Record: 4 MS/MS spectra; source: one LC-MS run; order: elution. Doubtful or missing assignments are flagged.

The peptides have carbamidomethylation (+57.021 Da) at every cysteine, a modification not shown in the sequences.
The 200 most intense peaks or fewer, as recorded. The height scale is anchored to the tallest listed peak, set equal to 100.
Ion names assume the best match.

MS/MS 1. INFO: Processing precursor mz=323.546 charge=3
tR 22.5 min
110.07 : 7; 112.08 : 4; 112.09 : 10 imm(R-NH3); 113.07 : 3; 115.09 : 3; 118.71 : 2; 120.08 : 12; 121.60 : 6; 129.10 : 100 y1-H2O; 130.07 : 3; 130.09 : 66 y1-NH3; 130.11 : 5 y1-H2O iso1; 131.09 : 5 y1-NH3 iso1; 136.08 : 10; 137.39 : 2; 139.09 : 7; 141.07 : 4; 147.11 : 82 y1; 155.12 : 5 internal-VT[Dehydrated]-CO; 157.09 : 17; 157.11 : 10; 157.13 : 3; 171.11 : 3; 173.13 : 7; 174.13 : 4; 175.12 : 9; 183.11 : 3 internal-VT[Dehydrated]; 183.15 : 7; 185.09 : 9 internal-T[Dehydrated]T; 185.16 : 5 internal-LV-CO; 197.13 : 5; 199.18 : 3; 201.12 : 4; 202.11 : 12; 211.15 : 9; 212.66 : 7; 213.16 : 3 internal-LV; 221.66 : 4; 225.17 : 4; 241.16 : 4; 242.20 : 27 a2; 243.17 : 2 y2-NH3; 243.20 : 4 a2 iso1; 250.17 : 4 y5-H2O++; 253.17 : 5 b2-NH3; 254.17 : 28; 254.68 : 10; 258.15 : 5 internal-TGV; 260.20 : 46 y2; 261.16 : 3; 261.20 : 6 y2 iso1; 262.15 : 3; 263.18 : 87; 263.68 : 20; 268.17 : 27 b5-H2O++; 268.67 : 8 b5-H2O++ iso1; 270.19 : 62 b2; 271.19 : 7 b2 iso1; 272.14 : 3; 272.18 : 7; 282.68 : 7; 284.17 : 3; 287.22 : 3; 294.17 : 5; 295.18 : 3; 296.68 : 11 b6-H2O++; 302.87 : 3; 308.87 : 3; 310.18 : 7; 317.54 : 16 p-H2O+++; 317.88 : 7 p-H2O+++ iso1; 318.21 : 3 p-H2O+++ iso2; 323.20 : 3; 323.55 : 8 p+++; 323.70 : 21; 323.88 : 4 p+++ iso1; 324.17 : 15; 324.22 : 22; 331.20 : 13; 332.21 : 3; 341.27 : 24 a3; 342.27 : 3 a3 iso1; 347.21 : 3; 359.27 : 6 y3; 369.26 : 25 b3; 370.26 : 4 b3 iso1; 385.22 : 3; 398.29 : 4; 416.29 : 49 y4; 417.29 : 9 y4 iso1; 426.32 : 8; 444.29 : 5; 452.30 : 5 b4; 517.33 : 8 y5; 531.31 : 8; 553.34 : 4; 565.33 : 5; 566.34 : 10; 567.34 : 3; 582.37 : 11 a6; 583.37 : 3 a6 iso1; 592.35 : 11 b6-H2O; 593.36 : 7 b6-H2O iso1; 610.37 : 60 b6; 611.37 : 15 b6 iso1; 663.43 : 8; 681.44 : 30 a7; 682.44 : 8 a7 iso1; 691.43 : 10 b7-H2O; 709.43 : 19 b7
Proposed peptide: RLVT[Dehydrated]TGVLK (fair) or RLVTT[Dehydrated]GVLK (speculative)
Observed mass: 967.616 Da

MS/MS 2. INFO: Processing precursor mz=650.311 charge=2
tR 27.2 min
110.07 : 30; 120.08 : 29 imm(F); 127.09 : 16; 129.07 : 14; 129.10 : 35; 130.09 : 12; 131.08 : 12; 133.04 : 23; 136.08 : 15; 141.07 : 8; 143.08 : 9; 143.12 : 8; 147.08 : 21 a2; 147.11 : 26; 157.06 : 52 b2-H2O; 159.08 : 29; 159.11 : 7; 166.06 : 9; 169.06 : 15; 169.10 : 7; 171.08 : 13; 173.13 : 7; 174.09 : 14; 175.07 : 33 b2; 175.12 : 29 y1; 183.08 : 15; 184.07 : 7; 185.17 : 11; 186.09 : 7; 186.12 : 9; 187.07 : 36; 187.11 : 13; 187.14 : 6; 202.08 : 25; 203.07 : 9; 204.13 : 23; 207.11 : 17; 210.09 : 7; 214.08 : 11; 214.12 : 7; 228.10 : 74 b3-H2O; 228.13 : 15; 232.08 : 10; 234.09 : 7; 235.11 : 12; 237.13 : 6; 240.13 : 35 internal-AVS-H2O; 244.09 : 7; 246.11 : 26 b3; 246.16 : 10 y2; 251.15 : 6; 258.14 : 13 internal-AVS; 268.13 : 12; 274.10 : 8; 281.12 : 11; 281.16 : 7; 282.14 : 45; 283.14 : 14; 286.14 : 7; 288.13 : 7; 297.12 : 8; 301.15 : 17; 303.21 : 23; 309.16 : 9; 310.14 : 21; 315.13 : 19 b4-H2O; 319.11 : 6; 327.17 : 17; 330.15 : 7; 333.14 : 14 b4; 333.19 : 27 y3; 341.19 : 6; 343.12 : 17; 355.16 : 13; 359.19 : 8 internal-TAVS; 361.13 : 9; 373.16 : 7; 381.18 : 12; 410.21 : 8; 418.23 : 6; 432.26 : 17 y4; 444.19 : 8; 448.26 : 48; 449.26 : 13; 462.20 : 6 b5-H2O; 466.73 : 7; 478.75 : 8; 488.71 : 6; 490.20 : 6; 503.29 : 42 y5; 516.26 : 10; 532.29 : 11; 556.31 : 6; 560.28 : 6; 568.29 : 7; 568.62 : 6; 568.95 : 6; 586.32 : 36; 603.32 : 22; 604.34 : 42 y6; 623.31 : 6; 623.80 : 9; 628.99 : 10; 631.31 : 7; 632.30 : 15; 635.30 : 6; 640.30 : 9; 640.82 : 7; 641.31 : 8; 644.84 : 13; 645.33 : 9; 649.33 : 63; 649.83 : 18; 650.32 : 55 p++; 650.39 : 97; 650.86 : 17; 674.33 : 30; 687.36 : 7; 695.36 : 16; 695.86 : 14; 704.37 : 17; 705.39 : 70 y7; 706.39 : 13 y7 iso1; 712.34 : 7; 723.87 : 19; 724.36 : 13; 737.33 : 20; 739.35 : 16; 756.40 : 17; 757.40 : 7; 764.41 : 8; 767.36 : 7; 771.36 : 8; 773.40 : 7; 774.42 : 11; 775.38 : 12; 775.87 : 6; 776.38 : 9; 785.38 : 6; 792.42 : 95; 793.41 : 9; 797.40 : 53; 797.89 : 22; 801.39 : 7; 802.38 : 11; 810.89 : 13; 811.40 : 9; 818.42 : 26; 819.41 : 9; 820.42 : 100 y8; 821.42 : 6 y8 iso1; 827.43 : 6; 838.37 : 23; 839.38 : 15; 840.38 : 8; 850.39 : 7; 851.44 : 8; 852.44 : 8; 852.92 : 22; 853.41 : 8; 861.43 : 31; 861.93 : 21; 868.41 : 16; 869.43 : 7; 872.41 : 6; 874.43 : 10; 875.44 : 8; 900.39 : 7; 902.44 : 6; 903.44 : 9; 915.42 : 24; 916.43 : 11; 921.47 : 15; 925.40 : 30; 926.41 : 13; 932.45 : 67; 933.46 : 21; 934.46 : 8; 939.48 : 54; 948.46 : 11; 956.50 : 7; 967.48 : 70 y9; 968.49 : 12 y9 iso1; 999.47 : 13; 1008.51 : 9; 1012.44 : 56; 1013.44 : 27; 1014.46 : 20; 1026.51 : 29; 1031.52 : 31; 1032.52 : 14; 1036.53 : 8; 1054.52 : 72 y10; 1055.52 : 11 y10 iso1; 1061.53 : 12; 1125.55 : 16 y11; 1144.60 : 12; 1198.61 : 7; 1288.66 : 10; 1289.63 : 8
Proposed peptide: SSASFS[Formyl]TTAVSAR (fair) or SSAS[Formyl]FSTTAVSAR (speculative)
Observed mass: 1298.607 Da

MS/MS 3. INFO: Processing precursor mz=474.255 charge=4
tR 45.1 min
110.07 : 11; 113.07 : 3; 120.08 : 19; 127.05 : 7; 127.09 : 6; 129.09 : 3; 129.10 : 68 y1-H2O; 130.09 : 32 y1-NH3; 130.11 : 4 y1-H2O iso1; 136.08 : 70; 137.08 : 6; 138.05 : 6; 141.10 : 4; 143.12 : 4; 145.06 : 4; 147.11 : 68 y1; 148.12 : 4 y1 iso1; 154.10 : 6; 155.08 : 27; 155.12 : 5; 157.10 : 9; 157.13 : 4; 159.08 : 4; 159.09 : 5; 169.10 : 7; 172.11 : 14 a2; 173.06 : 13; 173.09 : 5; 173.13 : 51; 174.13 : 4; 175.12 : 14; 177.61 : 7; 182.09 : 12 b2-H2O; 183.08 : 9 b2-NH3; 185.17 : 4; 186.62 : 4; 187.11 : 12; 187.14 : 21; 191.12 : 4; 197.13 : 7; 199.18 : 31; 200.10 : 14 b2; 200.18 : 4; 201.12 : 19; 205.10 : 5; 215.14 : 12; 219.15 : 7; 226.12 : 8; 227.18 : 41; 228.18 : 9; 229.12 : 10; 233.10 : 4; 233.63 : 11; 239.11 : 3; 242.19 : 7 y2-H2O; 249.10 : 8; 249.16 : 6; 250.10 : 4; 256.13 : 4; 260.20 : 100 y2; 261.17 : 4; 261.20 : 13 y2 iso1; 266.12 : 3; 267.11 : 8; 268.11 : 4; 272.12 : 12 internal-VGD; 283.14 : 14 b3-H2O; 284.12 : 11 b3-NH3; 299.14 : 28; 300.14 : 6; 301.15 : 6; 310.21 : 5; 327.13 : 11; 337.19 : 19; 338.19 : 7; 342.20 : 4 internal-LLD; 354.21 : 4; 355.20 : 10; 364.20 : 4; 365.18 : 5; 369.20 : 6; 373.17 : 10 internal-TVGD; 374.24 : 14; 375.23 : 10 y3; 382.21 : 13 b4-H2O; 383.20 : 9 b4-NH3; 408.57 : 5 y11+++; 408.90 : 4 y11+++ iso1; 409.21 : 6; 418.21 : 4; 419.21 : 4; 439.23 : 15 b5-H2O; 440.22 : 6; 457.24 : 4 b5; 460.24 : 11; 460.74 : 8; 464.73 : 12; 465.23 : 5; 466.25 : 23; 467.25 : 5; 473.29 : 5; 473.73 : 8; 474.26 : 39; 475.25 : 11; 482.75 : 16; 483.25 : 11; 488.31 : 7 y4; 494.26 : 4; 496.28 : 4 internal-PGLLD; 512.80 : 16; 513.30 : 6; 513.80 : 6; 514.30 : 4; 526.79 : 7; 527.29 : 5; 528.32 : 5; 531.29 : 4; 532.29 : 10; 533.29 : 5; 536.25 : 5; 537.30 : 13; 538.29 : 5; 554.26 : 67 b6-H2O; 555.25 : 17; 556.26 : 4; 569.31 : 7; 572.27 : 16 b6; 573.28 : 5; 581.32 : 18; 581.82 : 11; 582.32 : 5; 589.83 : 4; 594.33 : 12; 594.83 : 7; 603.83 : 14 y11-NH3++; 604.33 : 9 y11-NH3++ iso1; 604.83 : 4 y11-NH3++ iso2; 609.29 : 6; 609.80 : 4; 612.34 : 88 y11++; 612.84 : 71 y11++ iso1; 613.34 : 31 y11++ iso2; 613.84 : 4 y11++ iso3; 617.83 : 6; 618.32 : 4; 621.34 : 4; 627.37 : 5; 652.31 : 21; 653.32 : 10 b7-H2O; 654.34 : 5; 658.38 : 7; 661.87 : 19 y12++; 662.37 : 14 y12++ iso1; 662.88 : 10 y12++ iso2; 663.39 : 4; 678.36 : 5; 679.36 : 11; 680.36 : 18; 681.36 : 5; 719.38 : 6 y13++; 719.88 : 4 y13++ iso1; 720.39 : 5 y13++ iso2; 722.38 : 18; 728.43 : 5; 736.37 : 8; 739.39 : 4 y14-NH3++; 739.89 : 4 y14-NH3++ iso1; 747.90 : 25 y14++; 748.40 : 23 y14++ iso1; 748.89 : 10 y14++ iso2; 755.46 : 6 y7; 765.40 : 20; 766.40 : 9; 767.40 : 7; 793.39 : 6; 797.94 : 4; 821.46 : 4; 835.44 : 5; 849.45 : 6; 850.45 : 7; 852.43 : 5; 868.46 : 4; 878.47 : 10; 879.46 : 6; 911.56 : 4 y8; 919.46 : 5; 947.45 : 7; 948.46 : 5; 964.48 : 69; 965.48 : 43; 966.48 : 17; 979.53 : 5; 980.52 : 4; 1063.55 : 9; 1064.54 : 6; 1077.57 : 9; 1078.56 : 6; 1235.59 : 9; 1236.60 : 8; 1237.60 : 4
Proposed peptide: QATVGDVNT[Dehydrated]DRPGLLDLK (tentative) or QATVGDVNTD[Dehydrated]RPGLLDLK (speculative)
Observed mass: 1892.991 Da

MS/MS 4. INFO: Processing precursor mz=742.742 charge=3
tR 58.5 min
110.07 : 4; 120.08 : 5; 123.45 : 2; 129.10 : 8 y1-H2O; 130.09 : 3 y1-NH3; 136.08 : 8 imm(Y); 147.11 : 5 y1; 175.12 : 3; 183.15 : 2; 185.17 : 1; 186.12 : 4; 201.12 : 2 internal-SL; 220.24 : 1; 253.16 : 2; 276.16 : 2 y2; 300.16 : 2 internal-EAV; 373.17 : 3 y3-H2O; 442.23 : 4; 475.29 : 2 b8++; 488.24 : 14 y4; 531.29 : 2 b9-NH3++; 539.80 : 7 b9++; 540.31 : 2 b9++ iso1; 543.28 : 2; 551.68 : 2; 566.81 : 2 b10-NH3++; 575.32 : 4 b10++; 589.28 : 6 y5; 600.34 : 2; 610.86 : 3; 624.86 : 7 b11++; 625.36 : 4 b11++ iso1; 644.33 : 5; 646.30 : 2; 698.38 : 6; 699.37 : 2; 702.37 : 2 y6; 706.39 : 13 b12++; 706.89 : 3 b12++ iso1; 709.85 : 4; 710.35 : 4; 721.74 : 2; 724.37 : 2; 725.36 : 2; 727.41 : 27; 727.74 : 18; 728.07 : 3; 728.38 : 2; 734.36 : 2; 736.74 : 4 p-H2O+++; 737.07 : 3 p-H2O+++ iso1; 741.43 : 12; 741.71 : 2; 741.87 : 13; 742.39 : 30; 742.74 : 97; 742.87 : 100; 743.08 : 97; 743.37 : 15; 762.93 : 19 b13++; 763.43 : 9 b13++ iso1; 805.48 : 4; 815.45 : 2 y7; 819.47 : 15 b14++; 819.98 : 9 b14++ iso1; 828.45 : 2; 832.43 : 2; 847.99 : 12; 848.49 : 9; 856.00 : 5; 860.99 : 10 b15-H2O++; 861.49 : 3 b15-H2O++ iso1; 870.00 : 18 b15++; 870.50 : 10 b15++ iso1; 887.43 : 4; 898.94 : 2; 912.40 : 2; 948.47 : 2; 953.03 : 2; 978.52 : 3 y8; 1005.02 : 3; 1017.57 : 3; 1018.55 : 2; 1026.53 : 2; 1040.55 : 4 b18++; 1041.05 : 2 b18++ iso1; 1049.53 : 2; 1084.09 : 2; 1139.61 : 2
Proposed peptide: RREPLPSLEAVYLITPS[Formyl]EK (good)
Matched intensity: 28%; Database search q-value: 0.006; Observed mass: 2225.204 Da

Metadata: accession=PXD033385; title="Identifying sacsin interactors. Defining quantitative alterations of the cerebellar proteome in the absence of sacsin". Organisms in this study: Homo sapiens and Mus musculus. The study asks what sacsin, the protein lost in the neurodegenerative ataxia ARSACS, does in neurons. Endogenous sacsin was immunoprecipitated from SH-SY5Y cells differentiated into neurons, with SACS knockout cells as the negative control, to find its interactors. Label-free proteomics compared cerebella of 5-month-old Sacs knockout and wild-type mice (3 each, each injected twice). Sample conditions: strain: C57BL/6; material: cerebellum; genotype: Sacs knockout; extract: whole tissue lysate (8 M urea); method: Orbitrap Exploris 480. Protein cleavage by trypsin. Fragmentation mode: HCD.